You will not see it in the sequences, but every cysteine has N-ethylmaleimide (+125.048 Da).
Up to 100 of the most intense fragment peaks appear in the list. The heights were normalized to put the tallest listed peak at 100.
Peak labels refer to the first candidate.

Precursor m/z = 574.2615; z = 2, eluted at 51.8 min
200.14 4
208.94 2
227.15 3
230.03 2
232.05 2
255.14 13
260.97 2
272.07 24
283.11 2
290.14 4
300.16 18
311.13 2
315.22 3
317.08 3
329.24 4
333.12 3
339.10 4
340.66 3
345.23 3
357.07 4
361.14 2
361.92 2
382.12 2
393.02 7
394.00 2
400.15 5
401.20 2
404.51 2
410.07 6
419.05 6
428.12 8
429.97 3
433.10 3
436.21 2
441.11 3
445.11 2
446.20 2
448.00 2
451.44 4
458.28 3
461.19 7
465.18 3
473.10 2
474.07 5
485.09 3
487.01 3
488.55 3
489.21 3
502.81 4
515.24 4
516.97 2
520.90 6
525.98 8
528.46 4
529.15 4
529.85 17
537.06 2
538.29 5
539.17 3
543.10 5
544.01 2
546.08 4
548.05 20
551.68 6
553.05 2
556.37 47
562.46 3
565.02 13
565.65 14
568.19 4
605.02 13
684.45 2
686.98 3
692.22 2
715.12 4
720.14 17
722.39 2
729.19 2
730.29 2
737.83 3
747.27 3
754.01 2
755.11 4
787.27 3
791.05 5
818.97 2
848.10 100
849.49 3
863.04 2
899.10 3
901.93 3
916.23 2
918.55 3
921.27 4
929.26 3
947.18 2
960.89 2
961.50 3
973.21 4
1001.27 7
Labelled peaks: y2 +DR at 290.14, y3 +E at 419.05, y4 +W at 605.02, y5 +D at 720.14, y7 +GA at 848.10, b2 +WL at 300.16, b3 +G at 357.07, b4 +A at 428.12, b5 +D at 543.10, b6 +W at 729.19, b8 +ED at 973.21, b3-H2O at 339.10, b4-H2O at 410.07, a2 at 272.07, parent-H2O^2+ at 565.02, b5 isotope at 544.01
Best hit: WLGADWEDR, 0.99
Modified residues: none
Molecular formula: C52H70N14O16
Calculated monoisotopic mass: 1146.5094 Da
Bonds covered: 7 of 8
Neutral mass: 1146.508 Da
Stretches of unproven order: W1-L2

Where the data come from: The digesting enzyme was trypsin. Instrument = Orbitrap Fusion Lumos; fragmentation = CID. Fragment m/z values are accurate only to about 0.5.